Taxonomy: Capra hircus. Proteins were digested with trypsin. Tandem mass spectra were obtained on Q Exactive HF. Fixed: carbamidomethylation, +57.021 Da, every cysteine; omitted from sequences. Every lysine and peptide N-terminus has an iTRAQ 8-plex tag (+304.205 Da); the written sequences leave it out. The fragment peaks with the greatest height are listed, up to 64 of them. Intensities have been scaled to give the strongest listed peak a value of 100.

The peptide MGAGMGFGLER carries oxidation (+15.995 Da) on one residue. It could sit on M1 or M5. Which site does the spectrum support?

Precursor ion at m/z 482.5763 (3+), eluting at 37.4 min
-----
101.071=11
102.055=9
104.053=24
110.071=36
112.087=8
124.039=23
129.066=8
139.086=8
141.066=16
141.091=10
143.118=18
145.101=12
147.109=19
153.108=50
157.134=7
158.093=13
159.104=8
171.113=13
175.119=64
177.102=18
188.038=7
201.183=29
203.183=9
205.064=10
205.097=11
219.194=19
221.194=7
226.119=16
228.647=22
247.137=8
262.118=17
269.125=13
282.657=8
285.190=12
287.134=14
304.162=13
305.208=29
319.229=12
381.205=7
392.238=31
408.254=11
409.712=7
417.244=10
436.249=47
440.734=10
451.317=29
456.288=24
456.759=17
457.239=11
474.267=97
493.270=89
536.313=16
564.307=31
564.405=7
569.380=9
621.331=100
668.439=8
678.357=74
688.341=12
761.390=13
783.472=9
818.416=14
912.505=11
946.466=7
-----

The site is M5, that is, MGAGM[+15.9949]GFGLER. The fragment evidence, b1 at 436.249, b2 at 493.270 and b3 at 564.307, agrees with M5 but not with M1.

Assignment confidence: 99%
Marked peaks:
101.071	int GA-CO
102.055	imm. E
104.053	imm. M
112.087	imm. R-NH3
129.066	int GA
143.118	int GL-CO
158.093	y1-NH3
171.113	int GL
175.119	y1
177.102	int GF-CO
205.064	int GM[+15.9949]
205.097	int GF
262.118	int GFG
287.134	y2-NH3
304.162	y2
408.254	a1
417.244	y3
436.249	b1
457.239	y4-NH3
474.267	y4
493.270	b2
536.313	a3
564.307	b3
621.331	b4
678.357	y6
761.390	y7-CH4SO
818.416	y8-CH4SO
946.466	y10-CH4SO